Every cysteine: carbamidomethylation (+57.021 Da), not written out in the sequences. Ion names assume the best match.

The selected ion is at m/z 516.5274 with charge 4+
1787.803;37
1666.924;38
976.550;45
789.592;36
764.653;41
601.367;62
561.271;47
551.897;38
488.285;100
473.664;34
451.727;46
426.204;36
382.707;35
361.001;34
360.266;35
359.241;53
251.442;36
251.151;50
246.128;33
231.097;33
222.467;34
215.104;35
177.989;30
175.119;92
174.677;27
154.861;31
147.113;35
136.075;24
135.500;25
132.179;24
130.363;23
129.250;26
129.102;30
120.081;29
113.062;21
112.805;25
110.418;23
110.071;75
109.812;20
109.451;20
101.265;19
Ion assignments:
y1	175.119
y3	359.241
y4	488.285
y5	601.367
b2	251.151
b6^2+	382.707
b8	976.550
immonium H	110.071
ID: IHLREDLVQDQDLEAIR
Assignment confidence: 90%
Modified residues: none; Calculated mass: 2062.0807 Da; Error: -0.1 ppm; Matched intensity: 33%; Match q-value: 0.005; Source protein: Protein zer-1 homolog (ZER1, Q7Z7L7); Position in protein: 85-101

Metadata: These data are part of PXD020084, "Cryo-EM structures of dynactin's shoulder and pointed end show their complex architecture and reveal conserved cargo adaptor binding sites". Organism(s): Homo sapiens. Experimental condition: run type: fraction series; material: purified dynactin complex from brain; treatment: BS3 crosslinking; dose: 1.5 mM BS3; time: 2 hours crosslinking at 4 °C; extract: strong cation exchange crosslink enrichment; fraction: SCX fractions 22-23. The proteins were cleaved with trypsin. Tandem mass spectra were obtained on Orbitrap Fusion Lumos.